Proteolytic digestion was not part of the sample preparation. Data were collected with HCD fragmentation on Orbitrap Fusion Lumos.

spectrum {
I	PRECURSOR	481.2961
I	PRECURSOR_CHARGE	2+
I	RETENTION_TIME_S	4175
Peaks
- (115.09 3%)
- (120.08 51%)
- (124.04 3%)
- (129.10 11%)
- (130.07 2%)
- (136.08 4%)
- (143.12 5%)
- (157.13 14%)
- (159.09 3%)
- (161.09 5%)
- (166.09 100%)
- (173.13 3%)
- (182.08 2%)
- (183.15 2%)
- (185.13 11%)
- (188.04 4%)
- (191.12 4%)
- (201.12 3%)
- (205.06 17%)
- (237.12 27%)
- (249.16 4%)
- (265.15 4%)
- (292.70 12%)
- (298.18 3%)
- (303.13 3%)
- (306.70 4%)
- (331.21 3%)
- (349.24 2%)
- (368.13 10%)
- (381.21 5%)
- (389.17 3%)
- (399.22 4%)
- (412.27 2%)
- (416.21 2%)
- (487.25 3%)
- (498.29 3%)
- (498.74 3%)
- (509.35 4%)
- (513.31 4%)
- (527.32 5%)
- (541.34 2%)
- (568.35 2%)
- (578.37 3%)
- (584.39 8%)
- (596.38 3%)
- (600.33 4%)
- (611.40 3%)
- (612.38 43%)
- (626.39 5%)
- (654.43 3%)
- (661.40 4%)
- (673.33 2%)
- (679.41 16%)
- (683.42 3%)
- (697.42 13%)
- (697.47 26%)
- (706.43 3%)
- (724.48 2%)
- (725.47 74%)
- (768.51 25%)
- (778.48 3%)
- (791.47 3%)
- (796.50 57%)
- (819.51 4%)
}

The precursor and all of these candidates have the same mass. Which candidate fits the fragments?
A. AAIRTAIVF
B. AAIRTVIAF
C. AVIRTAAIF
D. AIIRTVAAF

B.

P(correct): 99%
Fragment ions:
115.09 a2
120.08 imm. F
157.13 int. AI-CO
166.09 y1
173.13 int. TV-CO
185.13 int. AI
201.12 int. TV
237.12 y2
306.70 b6^2
412.27 b4
513.31 b5
584.39 a6
612.38 b6
697.47 a7
706.43 y6
725.47 b7
768.51 a8
796.50 b8
819.51 y7
Further peaks fit a co-eluting peptide: GLKPLSTVF (2+, m/z 481.29): y2 265.15, b5 509.35, b6 596.38, b7 697.42, y7 791.47